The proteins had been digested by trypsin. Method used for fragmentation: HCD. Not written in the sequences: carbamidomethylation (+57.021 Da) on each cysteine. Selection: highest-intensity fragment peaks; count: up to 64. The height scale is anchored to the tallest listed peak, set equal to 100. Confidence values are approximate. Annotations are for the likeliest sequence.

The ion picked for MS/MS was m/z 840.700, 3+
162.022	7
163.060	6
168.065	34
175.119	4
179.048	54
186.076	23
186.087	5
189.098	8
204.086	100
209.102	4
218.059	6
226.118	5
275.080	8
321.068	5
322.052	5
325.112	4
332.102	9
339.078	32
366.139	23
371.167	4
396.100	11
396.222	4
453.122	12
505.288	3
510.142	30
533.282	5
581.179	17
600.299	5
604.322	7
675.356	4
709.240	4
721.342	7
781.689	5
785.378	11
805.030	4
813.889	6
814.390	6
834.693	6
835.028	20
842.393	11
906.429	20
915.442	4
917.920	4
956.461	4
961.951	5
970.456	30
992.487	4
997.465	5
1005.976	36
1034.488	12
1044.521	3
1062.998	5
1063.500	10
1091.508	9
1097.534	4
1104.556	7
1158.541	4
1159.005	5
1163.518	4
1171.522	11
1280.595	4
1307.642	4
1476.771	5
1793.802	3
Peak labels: 179.05 [y1+] | 339.08 [y2+] | 396.10 [y3+] | 453.12 [y4+] | 510.14 [y5+] | 581.18 [y6+] | 709.24 [y7+] | 396.22 [b4+] | 533.28 [b5+] | 604.32 [b6+] | 675.36 [b7+] | 600.30 [b12++] | 721.34 [b15++] | 785.38 [b16++] | 813.89 [b17++] | 842.39 [b18++] | 906.43 [b19++] | 970.46 [b20++] | 1005.98 [b21++] | 1034.49 [b22++] | 1063.00 [b23++] | 1091.51 [b24++] | 1171.52 [b25++] | 321.07 [y2-H2O+] | 1044.52 [b11-H2O+] | 961.95 [b20-NH3++] | 997.47 [b21-NH3++] | 505.29 [a5+] | 834.69 [p-H2O+++] | 835.03 [p-NH3+++] | 186.09 [internal-NA] | 209.10 [internal-HA] | 218.06 [internal-GC] | 226.12 [internal-PQ] | 275.08 [internal-GGC] | 332.10 [internal-GGGC] | 371.17 [internal-AGNQ] | 814.39 [b17++ M+1] | 1063.50 [b23++ M+1]
Best hit: IGPQHAATNATHAGNQGGQQAGGGCC, 99%
Elemental formula: C98H154N38O37S2
Bonds covered: 16 of 25